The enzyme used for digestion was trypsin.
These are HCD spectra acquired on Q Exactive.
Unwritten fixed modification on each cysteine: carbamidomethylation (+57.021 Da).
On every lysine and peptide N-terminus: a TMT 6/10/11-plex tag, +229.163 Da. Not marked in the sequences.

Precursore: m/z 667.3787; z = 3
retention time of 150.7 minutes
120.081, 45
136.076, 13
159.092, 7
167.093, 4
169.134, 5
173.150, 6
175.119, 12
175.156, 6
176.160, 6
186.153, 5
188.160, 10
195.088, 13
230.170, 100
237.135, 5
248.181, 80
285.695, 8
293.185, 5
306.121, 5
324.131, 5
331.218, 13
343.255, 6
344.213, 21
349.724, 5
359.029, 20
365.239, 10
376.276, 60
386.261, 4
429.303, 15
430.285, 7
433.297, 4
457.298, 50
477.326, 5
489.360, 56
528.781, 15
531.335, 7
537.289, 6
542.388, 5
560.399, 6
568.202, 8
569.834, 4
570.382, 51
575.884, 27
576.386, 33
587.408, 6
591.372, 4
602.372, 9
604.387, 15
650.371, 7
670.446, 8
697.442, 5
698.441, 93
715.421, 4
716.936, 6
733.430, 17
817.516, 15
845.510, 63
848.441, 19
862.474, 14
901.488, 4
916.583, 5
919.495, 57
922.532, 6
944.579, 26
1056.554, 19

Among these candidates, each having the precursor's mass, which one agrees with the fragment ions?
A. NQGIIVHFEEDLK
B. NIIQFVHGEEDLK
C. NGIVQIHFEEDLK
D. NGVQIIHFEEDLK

Option B.

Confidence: secure
Annotation:
120.081  Imm-F
167.093  HG-28 internal
195.088  HG internal
230.170  cleaved tag
237.135  VH internal
306.121  HGE-18 internal
324.131  HGE internal
344.213  b1
376.276  y1
429.303  a2
457.298  b2
489.360  y2
528.781  y7(2+)
542.388  a3
569.834  b8(2+)
570.382  b3
604.387  y3
670.446  a4
698.441  b4
715.421  y4-18
733.430  y4
817.516  a5
845.510  b5
862.474  y5
901.488  y6-18
916.583  a6
919.495  y6
944.579  b6
1056.554  y7